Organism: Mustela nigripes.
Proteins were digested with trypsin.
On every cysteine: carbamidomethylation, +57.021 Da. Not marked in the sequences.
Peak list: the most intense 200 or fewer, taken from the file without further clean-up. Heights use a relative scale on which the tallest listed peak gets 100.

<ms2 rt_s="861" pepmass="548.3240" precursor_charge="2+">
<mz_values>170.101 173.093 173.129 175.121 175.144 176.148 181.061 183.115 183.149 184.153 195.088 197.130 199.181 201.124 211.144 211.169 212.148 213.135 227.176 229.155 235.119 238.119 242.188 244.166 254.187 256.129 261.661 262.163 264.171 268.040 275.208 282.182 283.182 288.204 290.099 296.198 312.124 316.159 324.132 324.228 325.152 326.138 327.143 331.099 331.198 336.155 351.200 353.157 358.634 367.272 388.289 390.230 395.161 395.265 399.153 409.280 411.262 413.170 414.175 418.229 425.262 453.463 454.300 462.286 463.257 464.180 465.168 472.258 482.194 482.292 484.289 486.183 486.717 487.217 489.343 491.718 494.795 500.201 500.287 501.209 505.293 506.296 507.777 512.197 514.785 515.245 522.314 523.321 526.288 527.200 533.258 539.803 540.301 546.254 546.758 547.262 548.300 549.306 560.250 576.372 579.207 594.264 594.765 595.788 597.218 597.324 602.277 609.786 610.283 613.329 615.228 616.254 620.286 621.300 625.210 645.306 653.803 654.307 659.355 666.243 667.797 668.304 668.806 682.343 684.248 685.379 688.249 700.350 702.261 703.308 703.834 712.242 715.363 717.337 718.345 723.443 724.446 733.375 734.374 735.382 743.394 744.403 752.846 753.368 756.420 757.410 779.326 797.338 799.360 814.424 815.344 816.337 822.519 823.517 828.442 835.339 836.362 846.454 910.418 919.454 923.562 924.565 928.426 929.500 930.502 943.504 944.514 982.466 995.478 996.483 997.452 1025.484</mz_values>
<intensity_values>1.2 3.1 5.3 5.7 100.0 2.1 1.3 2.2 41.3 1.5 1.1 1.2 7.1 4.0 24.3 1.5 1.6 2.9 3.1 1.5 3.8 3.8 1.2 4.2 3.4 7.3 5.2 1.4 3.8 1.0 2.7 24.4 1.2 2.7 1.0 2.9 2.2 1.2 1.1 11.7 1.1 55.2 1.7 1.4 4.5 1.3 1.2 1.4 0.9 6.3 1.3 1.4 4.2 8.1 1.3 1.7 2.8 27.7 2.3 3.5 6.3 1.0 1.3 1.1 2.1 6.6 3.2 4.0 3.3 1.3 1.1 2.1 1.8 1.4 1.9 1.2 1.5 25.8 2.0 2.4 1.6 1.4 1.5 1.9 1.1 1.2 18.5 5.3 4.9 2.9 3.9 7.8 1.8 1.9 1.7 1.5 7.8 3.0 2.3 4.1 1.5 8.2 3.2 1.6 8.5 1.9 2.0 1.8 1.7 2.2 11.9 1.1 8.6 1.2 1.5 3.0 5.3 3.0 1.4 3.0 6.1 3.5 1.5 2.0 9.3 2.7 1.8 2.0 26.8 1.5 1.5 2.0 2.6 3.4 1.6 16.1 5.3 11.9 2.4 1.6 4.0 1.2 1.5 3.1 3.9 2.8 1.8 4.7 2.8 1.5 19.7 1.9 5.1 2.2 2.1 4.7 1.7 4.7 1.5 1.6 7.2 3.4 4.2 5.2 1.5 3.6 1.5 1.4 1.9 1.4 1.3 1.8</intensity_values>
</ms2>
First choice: ATTVFSTLKK
Est. probability: 90%
Other possibilities: -
PTMs: none
Molecular formula: C50H86N12O15
Mass error: -0.1 ppm
From protein: Sperm equatorial segment protein 1 (SPESP1, M3XMB1)
Protein positions: 331-340
Observed mass: 1094.633 Da
What each peak is: 275.208 y2, 388.289 y3, 489.343 y4, 576.372 y5, 723.443 y6, 822.519 y7, 923.562 y8, 462.286 y8 2+, 173.093 b2, 256.129 b3-H2O, 539.803 p-NH3 2+, 540.301 p-NH3 2+ iso1, 724.446 y6 iso1, 823.517 y7 iso1, 924.565 y8 iso1
Likely co-fragmented peptide: SQHGEHERPEFVAYPHLR [z=4] - 175.121 y1, 288.204 y2, 353.157 b3, 425.262 y3, 522.314 y4, 685.379 y5, 756.420 y6